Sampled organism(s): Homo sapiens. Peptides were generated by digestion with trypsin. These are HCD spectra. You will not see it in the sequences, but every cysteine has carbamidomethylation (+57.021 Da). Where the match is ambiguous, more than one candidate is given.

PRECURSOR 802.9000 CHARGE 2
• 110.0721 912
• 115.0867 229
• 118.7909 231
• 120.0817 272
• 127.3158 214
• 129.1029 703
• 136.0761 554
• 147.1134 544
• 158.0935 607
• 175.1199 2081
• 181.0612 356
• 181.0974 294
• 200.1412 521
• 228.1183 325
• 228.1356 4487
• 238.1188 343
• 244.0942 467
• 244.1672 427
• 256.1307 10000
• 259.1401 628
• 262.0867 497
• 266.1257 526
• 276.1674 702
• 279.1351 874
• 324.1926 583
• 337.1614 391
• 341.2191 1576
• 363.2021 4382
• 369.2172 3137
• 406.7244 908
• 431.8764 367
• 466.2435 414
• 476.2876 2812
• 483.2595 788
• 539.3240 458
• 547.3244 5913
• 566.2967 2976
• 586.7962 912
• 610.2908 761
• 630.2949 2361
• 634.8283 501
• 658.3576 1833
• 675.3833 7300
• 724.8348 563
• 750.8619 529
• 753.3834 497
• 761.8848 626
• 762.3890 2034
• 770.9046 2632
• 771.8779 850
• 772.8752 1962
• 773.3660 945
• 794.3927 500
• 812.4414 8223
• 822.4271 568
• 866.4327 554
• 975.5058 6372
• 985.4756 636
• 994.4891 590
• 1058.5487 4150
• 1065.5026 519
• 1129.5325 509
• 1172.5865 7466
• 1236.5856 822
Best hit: (carb)-N(deam)LLNMYHQALSTR
Confidence in the match: 0.65
Other possibilities: (carb)-NLLN(deam)MYHQALSTR (0.30)
The fragments leave the site open.
Neutral mass: 1603.785 Da
Matched peaks under the best match: 175.1199 (y1 +R), 276.1674 (y2 +T), 363.2021 (y3 +S), 476.2876 (y4 +L), 547.3244 (y5 +A), 675.3833 (y6 +Q), 812.4414 (y7 +H), 406.7244 (y7²⁺), 975.5058 (y8 +Y), 630.2949 (b5), 158.0935 (y1-NH3), 259.1401 (y2-NH3), 658.3576 (y6-NH3), 794.3927 (precursor-NH3²⁺), 200.1412 (internal LN-CO), 228.1356 (internal LN), 266.1257 (internal HQ), 337.1614 (internal HQA), 341.2191 (internal LLN), 110.0721 (Imm-H), 136.0761 (Imm-Y)